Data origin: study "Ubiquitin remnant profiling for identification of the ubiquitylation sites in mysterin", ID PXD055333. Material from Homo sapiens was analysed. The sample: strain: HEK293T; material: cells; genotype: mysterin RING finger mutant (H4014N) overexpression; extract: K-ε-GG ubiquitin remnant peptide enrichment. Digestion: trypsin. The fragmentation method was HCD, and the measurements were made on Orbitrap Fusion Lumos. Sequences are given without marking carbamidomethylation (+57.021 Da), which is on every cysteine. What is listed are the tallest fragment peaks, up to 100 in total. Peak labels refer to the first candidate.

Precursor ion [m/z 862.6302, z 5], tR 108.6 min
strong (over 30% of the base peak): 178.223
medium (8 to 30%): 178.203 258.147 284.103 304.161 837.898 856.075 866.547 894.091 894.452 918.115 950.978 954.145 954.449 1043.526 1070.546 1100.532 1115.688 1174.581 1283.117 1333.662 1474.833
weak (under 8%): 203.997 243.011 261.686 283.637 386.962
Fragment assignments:
mz,ion
304.161,y2
837.898,y12(2+)
894.452,y13(2+)
950.978,y14(2+)
1043.526,y16(2+)
1100.532,y17(2+)
1283.117,y20(2+)
1333.662,b13
258.147,internal-GTV
Call: GIGTVTFEQSIEAVQAISMFNGQLLFDRPMHVK[GG]MDER
Posterior probability: 0.60
Other contenders: other, probability 0.40
Observed mass: 4308.115 Da